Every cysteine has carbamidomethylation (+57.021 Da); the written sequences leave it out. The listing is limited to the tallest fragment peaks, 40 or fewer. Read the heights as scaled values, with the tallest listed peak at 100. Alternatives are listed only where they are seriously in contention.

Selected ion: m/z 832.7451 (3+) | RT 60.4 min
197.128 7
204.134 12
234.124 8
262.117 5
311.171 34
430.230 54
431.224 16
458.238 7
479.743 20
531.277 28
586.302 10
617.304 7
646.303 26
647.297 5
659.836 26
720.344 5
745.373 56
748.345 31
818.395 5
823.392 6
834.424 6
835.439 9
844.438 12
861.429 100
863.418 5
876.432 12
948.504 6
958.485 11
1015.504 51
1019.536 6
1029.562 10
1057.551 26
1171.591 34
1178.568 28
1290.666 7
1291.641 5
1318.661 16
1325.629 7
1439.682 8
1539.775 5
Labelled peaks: 204.134: y2, 430.230: y4, 531.277: y5, 646.303: y6, 745.373: y7, 844.438: y8, 1015.504: y10, 1178.568: y11, 1325.629: y12, 1439.682: y13, 720.344: y13++, 617.304: b5, 748.345: b6, 861.429: b7, 958.485: b8, 479.743: b8++, 1057.551: b9, 1171.591: b10, 586.302: b10++, 1318.661: b11, 659.836: b11++, 876.432: b15++, 1029.562: a9, 1290.666: a11, 197.128: internal PV, 234.124: internal NF-CO, 262.117: internal NF, 311.171: internal PVN, 458.238: internal PVNF
Proposed peptides:
#1 ARPEYMLPVNFYGNVVDTPEGK [very strong]
Modifications: none
Formula: C113H170N28O34S
Matched intensity: 90%
Bond coverage: 14 of 21
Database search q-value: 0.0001
Species: Psylliodes chrysocephalus
Residues whose order the peaks leave open: A1-Y5, G13-N14, P19-E20, G21-K22

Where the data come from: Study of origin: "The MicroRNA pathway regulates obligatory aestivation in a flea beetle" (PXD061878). The sample was prepared from Psylliodes chrysocephalus. Sample conditions: material: whole body, adult females (pool of 4). The proteins had been digested by trypsin. Acquisition: HCD on Q Exactive.